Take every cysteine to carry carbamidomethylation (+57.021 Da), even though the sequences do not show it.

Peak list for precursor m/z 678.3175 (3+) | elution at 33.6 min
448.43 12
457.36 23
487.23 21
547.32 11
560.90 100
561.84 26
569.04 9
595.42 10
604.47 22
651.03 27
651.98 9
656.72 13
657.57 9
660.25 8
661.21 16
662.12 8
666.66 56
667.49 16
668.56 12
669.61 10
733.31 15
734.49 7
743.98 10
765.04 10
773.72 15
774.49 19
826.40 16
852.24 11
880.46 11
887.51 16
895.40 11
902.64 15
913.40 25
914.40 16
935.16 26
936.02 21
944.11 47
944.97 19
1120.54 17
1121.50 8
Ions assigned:
547.32	y(5)
733.31	y(6) +W
880.46	y(7) +M[Oxidation]
1120.54	y(9) +PE[Methyl]
560.90	y(9)^2
604.47	y(10)^2 +S
661.21	y(11)^2 +N
773.72	y(14)^2 +PGA
902.64	y(16)^2 +TR
487.23	b(4)
826.40	b(8)
913.40	b(9) +S
457.36	b(9)^2
651.03	b(12)^2 +PE[Methyl]M[Oxidation]
743.98	b(13)^2 +W
887.51	b(16)^2 +SEA
944.11	b(17)^2 +I
595.42	y(10)-18^2
765.04	y(14)-18^2
895.40	b(9)-18
448.43	b(9)-18^2
935.16	b(17)-18^2
852.24	y(15)^2 or b(15)^2
734.49	y(6) M+1
914.40	b(9) M+1
1121.50	y(9) M+1
Rank 1: DNTRPGANSPE[Methyl]M[Oxidation]WSEAIK
Reliability: 90%
Protein: ATP-dependent RNA helicase DDX1 (DDX1, Q92499); Location: 473-490; Neutral mass: 2031.931 Da; Stretches of unproven order: D1-N2, T3-R4, P5-A7, P10-E11, S14-A16

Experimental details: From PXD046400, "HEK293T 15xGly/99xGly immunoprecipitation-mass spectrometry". The origin of the sample is Homo sapiens. The sample: strain: HEK293T; material: cells; extract: anti-HA immunoprecipitate. The proteins underwent trypsin digestion. Instrument = LTQ Orbitrap Elite; fragmentation = CID. Fragment m/z values are accurate only to about 0.5.